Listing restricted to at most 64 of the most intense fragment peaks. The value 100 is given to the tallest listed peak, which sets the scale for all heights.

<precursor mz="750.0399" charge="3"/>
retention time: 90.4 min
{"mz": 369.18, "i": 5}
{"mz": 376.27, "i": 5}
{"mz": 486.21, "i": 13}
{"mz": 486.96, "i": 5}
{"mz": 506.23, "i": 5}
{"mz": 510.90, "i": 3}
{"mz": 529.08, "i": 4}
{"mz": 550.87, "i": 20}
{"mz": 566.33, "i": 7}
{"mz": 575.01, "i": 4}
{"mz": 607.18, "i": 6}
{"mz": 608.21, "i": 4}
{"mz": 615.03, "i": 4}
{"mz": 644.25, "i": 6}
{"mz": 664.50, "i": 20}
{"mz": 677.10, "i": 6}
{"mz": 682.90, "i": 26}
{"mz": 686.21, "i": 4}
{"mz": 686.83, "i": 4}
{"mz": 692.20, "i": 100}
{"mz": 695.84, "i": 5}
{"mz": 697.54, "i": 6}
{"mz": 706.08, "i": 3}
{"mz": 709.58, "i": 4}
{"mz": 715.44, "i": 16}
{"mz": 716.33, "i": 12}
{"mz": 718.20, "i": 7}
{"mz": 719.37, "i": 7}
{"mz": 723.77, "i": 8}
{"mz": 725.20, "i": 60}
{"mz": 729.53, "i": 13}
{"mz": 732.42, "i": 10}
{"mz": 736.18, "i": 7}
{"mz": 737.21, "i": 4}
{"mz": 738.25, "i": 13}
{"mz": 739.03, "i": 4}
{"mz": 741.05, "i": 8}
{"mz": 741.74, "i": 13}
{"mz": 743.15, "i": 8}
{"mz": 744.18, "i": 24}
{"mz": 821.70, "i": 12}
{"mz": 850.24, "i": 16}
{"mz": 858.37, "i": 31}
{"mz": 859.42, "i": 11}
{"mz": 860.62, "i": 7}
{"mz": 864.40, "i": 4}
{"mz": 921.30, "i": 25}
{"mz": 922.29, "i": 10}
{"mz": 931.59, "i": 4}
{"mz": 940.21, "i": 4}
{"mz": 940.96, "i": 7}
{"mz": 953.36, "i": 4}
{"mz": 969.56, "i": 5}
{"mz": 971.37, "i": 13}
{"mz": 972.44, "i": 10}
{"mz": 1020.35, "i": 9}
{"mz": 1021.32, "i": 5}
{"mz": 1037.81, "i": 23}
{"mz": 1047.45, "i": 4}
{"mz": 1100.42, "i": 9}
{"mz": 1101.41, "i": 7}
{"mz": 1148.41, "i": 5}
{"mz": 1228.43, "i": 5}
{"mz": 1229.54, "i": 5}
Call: [+229.1629]-LADDVDLEQVANETHGHVG
Conf.: 0.99
Calculated mass: 2247.0970 Da | Precursor error: +0.4 ppm | Matched intensity: 61% | Backbone bonds with an ion: 11 of 18 | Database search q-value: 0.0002 | From protein: Transitional endoplasmic reticulum ATPase (Vcp, Q01853) | Position in protein: 390-408 | Taxon: Mus musculus | Specificity: one end was not made by the enzyme
Assigned peaks: {"b7++": 486.21, "y5": 506.23, "b8++": 550.87, "y6": 607.18, "b4": 644.25, "b10++": 664.50, "b17+++": 692.20, "y13++": 695.84, "y7-H2O": 718.20, "b18+++ or b5-H2O": 725.20, "y7": 736.18, "y7 13C": 737.21, "b13++": 821.70, "y8": 850.24, "b6": 858.37, "b6 13C": 859.42, "y9": 921.30, "y9 13C": 922.29, "b7": 971.37, "y10": 1020.35, "y10 13C": 1021.32, "b17++": 1037.81, "b8": 1100.42, "b8 13C": 1101.41, "y11": 1148.41, "b9": 1228.43}

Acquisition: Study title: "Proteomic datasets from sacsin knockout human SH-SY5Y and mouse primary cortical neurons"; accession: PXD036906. The sample analysed here came from Mus musculus. The protease used was trypsin. The experiment used CID for fragmentation. Fragment m/z values are accurate only to about 0.5.